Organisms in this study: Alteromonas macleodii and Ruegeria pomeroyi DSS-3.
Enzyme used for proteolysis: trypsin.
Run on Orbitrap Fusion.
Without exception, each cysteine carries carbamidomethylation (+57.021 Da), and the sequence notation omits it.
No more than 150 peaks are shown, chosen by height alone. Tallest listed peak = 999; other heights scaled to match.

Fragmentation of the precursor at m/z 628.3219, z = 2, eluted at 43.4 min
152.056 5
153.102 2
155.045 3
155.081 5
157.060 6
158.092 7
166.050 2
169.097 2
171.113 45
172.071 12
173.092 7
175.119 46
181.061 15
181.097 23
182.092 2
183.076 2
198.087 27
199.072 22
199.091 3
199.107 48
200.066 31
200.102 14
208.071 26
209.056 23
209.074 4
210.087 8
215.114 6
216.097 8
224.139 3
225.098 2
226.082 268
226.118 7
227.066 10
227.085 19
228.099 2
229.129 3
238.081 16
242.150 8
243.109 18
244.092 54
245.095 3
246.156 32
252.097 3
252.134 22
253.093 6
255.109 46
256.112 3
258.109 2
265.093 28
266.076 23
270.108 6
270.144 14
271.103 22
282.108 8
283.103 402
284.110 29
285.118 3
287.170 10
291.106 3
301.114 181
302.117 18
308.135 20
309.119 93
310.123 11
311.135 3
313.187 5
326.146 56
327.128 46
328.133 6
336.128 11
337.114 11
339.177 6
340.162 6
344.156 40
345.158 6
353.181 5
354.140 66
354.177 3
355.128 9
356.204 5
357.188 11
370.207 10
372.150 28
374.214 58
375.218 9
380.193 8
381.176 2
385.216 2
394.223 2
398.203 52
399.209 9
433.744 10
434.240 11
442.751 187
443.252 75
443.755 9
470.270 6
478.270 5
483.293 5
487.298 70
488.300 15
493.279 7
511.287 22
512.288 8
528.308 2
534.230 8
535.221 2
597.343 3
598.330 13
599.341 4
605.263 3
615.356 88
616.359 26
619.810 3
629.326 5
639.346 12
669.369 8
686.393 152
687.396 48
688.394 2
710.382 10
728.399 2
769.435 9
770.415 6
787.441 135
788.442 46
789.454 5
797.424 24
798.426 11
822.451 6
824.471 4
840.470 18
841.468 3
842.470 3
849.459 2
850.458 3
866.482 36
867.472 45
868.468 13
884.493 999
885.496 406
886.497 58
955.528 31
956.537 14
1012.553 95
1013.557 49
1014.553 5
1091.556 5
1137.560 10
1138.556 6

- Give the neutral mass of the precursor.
  A neutral mass of 1254.629 Da follows from (m/z − 1.00728) × 2.

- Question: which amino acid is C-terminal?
  The residue is arginine (R).

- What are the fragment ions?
  155.081  int(TA-H2O)
158.092  y1-NH3
169.097  int(AP)
171.113  int(PT-CO)
172.071  int(NG)
173.092  int(TA)
175.119  y1
181.097  int(PT-H2O)
199.107  int(PT)
200.102  int(AQ)
216.097  a2
226.082  b2-H2O
226.118  int(GAP)
227.066  b2-NH3
227.085  b2-H2O isotope
229.129  y2-NH3
242.150  int(QI)
243.109  int(NGA)
244.092  b2
245.095  b2 isotope
246.156  y2
252.134  int(APT-H2O)
270.144  int(APT)
283.103  b3-H2O
301.114  b3
302.117  b3 isotope
313.187  int(AQI)
340.162  int(NGAP)
344.156  a4
345.158  a4 isotope
354.140  b4-H2O
355.128  b4-NH3
356.204  y3-H2O
357.188  y3-NH3
370.207  int(QIQ)
372.150  b4
374.214  y3
375.218  y3 isotope
385.216  y7-H2O++
394.223  y7++
398.203  int(PTAQ)
399.209  int(PTAQ) isotope
433.744  y8-H2O++
434.240  y8-NH3++
442.751  y8++
443.252  y8++ isotope
443.755  y8++ 2nd isotope
470.270  y4-NH3
478.270  y9++
487.298  y4
488.300  y4 isotope
511.287  int(PTAQI)
512.288  int(PTAQI) isotope
598.330  y5-NH3
615.356  y5
616.359  y5 isotope
619.810  precursor-NH3++
639.346  int(PTAQIQ)
669.369  y6-NH3
686.393  y6
687.396  y6 isotope
688.394  y6 2nd isotope
769.435  y7-H2O
770.415  y7-NH3
787.441  y7
788.442  y7 isotope
866.482  y8-H2O
867.472  y8-NH3
868.468  y8-NH3 isotope
884.493  y8
885.496  y8 isotope
886.497  y8 2nd isotope
955.528  y9
956.537  y9 isotope
1012.553  y10
1013.557  y10 isotope
1014.553  y10 2nd isotope

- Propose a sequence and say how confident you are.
  ENGAPTAQIQAR (very high)

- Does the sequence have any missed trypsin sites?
  No, none.

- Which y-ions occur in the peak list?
  y1, y2, y3, y4, y5, y6, y7, y8, y9 and y10.

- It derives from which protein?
  Thioesterase family protein (SPO0786, Q5LVB6, Ruegeria pomeroyi), residues 51 to 62.

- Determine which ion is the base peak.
  The peak at m/z 884.493 is the ion y8, which here means the last 8 residues (PTAQIQAR), charge 1+.